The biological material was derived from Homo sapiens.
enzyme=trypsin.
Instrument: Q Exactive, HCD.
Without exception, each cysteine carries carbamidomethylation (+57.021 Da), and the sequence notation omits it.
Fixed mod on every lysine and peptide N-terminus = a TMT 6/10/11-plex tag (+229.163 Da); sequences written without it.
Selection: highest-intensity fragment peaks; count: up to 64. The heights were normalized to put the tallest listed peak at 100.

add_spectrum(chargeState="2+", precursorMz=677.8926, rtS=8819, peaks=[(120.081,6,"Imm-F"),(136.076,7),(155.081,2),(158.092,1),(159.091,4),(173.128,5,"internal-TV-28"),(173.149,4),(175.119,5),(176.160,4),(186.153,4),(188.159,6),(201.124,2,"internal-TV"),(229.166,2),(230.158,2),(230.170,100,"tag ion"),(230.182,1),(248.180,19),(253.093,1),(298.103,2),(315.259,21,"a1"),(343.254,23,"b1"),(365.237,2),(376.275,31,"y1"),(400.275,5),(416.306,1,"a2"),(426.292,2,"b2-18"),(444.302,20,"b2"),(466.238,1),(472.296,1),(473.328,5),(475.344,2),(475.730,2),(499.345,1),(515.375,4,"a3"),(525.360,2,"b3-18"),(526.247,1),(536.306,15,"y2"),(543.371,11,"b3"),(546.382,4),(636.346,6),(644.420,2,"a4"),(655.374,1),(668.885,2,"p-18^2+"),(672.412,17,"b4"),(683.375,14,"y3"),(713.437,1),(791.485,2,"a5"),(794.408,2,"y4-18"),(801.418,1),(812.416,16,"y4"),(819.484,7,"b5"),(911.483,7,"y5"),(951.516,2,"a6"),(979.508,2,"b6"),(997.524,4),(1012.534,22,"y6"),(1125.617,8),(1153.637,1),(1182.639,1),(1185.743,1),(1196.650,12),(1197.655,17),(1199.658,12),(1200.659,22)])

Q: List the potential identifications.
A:
* ITVEFCK (very high)